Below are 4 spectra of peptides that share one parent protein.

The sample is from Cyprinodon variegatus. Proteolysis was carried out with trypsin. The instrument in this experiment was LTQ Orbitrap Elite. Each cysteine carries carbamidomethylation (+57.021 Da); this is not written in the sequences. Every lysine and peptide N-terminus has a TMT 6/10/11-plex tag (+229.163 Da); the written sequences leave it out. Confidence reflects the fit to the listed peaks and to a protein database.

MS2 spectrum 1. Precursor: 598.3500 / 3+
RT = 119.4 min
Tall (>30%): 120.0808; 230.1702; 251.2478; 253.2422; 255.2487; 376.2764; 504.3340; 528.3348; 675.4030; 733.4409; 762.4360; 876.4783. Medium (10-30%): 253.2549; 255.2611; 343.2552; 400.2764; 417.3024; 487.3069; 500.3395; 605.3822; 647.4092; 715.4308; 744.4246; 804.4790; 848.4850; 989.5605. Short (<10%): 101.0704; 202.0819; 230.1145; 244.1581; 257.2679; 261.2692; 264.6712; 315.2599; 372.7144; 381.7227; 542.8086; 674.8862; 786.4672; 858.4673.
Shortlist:
- LGQFSNLAGATQK (prob. 99%)
Matched peaks: 101.0704 [Q immonium]; 120.0808 [F immonium]; 202.0819 [int(SN)]; 230.1145 [int(TQ)]; 230.1702 [tag ion]; 244.1581 [y2-NH3++]; 315.2599 [a1]; 343.2552 [b1]; 376.2764 [y1]; 400.2764 [b2]; 487.3069 [y2-NH3]; 500.3395 [a3]; 504.3340 [y2]; 528.3348 [b3]; 605.3822 [y3]; 647.4092 [a4]; 675.4030 [b4]; 715.4308 [y5-H2O]; 733.4409 [y5]; 744.4246 [b5-H2O]; 762.4360 [b5]; 786.4672 [y6-H2O]; 804.4790 [y6]; 848.4850 [a6]; 858.4673 [b6-H2O]; 876.4783 [b6]; 989.5605 [b7]

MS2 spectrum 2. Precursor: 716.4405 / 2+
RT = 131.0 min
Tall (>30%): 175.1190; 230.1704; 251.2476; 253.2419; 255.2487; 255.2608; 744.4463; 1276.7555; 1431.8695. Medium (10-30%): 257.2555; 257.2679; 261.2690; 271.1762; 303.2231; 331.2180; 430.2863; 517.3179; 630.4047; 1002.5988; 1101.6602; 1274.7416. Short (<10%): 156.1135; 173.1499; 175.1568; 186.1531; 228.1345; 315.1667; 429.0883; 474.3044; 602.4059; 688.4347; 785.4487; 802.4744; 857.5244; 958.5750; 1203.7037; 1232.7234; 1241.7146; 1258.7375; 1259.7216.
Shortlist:
- TVSINLTSVIR (prob. 99%)
Matched peaks: 175.1190 [y1]; 230.1704 [tag ion]; 271.1762 [y2-NH3]; 303.2231 [a1]; 315.1667 [int(SIN)]; 331.2180 [b1]; 430.2863 [b2]; 474.3044 [y4]; 517.3179 [b3]; 602.4059 [a4]; 630.4047 [b4]; 688.4347 [y6]; 744.4463 [b5]; 785.4487 [y7-NH3]; 802.4744 [y7]; 857.5244 [b6]; 958.5750 [b7]; 1002.5988 [y9]; 1101.6602 [y10]; 1431.8695 [p]

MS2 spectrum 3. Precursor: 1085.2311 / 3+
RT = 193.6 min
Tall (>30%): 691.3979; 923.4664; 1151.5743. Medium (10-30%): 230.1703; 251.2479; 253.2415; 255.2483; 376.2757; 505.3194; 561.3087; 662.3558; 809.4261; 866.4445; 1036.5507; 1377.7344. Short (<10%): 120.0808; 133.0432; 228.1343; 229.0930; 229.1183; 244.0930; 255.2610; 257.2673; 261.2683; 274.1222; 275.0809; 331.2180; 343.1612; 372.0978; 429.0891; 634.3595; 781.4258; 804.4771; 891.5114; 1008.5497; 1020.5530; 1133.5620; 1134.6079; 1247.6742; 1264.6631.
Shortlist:
- TTETFGGIDILCNNAGILNESIWEK (prob. 99%)
Matched peaks: 120.0808 [F immonium]; 133.0432 [C(cam) immonium]; 228.1343 [int(LN)]; 229.0930 [int(NN)]; 229.1183 [int(ID)]; 230.1703 [tag ion]; 244.0930 [int(NE)]; 274.1222 [int(LC)]; 275.0809 [int(CN)]; 331.2180 [b1]; 343.1612 [int(GGID)]; 376.2757 [y1]; 505.3194 [y2]; 561.3087 [b3]; 634.3595 [a4]; 662.3558 [b4]; 691.3979 [y3]; 781.4258 [a5]; 804.4771 [y4]; 809.4261 [b5]; 866.4445 [b6]; 891.5114 [y5]; 923.4664 [b7]; 1008.5497 [a8]; 1020.5530 [y6]; 1036.5507 [b8]; 1133.5620 [b9-H2O]; 1134.6079 [y7]; 1151.5743 [b9]; 1247.6742 [y8]; 1264.6631 [b10]; 1377.7344 [b11]

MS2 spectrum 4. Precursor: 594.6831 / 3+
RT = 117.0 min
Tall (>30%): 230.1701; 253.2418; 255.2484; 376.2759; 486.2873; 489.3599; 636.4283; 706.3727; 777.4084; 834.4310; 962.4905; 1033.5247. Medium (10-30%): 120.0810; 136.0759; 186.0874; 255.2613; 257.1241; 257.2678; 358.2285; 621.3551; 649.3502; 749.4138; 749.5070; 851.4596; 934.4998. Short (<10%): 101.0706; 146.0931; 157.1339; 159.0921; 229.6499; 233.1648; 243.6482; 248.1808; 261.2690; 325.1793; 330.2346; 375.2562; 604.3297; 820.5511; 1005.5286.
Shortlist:
- QQYGAGQALFIK (prob. 99%)
Matched peaks: 101.0706 [Q immonium]; 120.0810 [F immonium]; 136.0759 [Y immonium]; 186.0874 [int(GQ)]; 230.1701 [tag ion]; 257.1241 [int(AGQ)]; 330.2346 [a1]; 358.2285 [b1]; 375.2562 [y4++]; 376.2759 [y1]; 486.2873 [b2]; 489.3599 [y2]; 621.3551 [a3]; 636.4283 [y3]; 649.3502 [b3]; 706.3727 [b4]; 749.4138 [a5]; 749.5070 [y4]; 777.4084 [b5]; 820.5511 [y5]; 834.4310 [b6]; 934.4998 [a7]; 962.4905 [b7]; 1005.5286 [a8]; 1033.5247 [b8]

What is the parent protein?
15-hydroxyprostaglandin dehydrogenase [NAD(+)] (A0A3Q2EKM4).

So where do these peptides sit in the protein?
QQYGAGQALFIK (51-62), TTETFGGIDILCNNAGILNESIWEK (78-102), TVSINLTSVIR (103-113), LGQFSNLAGATQK (198-210).

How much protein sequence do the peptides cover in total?
24% coverage, from 61 of 258 residues.